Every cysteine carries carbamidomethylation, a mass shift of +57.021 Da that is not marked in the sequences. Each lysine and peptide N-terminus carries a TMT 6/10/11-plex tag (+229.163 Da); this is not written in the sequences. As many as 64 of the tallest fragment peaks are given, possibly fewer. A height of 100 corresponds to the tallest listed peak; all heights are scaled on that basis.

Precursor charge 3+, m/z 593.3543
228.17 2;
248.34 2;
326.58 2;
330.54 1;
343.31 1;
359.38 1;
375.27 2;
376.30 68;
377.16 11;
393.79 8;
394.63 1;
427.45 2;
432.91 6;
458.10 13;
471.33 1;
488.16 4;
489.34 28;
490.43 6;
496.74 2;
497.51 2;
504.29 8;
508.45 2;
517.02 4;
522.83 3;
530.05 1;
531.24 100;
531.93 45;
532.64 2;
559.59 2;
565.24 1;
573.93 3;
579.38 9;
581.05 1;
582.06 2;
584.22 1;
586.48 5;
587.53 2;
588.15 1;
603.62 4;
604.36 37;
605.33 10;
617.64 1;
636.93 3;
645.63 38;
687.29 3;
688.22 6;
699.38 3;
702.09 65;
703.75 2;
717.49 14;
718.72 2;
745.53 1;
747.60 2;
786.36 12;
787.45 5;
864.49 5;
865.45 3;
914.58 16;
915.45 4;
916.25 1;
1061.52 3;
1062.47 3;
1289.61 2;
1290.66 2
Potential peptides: {"ISEQVQFLDIK": "firm, 99%"}
PTMs: only the fixed ones
Chemical formula: C76[13C]8H138N16[15N]2O23
Precursor error: +1.1 ppm
Explained intensity: 76%
Cleavages seen: 7 of 10
Observed mass: 1777.041 Da
Ions assigned: 376.30: y1, 489.34: y2, 604.36: y3, 717.49: y4, 864.49: y5, 432.91: y5++, 496.74: y6++, 687.29: b4, 786.36: b5, 393.79: b5++, 914.58: b6, 458.10: b6++, 1061.52: b7, 1289.61: b9, 645.63: b9++, 702.09: b10++, 699.38: y4-H2O, 531.24: b7++ or a3, 377.16: y1 M+1, 490.43: y2 M+1, 605.33: y3 M+1, 787.45: b5 M+1, 865.45: y5 M+1, 915.45: b6 M+1

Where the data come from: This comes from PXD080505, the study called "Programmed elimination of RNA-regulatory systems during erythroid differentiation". Species in the dataset: Homo sapiens and Mus musculus. The sample: material: sorted blood reticulocytes; method: TMT multiplexed, SPS-MS3 with FAIMS; fraction: BPRP fraction 09. Proteins were cut into peptides with trypsin. Fragmentation used: CID. The fragment scans are low resolution (about ±0.5 m/z).